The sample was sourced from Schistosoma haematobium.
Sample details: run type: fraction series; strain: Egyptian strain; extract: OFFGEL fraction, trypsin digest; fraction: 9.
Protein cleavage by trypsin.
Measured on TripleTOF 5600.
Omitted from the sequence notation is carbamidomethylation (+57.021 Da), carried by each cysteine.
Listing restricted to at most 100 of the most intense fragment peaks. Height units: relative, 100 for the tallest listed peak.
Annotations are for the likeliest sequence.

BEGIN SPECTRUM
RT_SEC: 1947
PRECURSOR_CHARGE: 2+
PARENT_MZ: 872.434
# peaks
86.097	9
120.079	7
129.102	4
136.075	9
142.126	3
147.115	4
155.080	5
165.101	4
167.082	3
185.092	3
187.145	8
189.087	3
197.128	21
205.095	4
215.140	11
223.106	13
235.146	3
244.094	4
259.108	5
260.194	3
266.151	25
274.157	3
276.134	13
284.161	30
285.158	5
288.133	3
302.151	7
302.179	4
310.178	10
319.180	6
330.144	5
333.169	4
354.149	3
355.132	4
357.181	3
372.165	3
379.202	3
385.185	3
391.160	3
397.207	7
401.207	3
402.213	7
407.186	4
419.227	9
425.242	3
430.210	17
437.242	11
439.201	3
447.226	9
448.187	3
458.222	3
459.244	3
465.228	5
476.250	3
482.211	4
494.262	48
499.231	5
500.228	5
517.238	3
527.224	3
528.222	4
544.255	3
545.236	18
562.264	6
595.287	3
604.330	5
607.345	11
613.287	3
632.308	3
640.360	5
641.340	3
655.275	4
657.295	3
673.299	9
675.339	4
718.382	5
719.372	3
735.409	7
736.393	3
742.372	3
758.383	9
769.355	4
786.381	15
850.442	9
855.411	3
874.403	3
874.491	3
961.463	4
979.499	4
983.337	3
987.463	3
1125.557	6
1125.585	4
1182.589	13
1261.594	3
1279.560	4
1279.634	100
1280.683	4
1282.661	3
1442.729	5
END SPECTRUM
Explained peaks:
147.115 y1 +K
310.178 y2 +Y
397.207 y3 +S
494.262 y4 +P
607.345 y5 +L
735.409 y6 +Q
850.442 y7 +D
1125.557 y9 +FQ
1182.589 y10 +G
1279.634 y11 +P
215.140 b2 +LT
465.228 b4 +SY
129.102 y1-H2O
379.202 y3-H2O
476.250 y4-H2O
718.382 y6-NH3
961.463 y8-NH3
197.128 b2-H2O
284.161 b3-H2O
447.226 b4-H2O
187.145 a2
437.242 a4
155.080 int. PG
167.082 int. PS-H2O
185.092 int. PS
189.087 int. TS
244.094 int. QD
276.134 int. FQ
302.151 int. PGF
357.181 int. DQL
391.160 int. FQD
430.210 int. PGFQ
448.187 int. GFQD
545.236 int. PGFQD
673.299 int. PGFQDQ
86.097 imm(L/I)
120.079 imm(F)
136.075 imm(Y)
Candidate peptides:
- LTSYPGFQDQLPSYK [near certain, 99%]
Mods: none; Chemical formula: C81H118N18O25; Explained intensity: 61%; Observed mass: 1742.853 Da